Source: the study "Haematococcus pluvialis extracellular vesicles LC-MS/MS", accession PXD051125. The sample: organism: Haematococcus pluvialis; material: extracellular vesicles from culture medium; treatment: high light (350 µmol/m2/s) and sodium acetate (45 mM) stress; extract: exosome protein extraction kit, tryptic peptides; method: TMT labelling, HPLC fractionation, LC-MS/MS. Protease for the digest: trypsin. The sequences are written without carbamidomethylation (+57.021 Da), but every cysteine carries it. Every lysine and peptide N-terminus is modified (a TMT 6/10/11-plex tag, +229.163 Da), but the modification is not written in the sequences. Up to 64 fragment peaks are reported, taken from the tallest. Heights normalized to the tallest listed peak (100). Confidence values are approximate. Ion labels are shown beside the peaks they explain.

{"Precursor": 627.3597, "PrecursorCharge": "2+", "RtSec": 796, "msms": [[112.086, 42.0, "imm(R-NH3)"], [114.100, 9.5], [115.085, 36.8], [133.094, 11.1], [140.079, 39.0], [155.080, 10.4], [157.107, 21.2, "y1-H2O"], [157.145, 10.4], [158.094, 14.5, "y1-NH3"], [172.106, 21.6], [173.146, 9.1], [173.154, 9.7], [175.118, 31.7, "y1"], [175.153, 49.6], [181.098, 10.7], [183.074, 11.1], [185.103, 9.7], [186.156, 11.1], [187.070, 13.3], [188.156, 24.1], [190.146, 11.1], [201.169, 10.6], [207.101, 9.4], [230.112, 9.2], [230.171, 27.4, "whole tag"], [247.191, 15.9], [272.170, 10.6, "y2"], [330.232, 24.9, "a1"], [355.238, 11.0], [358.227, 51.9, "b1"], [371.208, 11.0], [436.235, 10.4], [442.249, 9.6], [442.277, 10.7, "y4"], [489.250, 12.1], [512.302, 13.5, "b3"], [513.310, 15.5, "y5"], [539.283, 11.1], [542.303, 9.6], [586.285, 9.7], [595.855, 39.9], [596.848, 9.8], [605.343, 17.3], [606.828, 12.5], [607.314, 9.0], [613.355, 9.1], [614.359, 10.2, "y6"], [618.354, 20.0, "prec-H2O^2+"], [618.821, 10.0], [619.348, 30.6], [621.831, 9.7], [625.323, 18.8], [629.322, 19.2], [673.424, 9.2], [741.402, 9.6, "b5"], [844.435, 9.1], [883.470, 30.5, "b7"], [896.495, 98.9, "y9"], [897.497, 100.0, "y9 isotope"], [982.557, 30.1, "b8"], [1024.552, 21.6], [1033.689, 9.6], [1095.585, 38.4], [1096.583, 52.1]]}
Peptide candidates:
1. QPGQTAAVPR | confident
PTMs: only the fixed ones | Formula: C51[13C]4H93N16[15N]O16 | Precursor mass error: -3.4 ppm | Explained intensity: 43% | Backbone bonds with an ion: 8 of 9 | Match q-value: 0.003 | Protein: Uncharacterized protein (HaLaN_16219, A0A699Z9J2) | Measured neutral mass: 1252.705 Da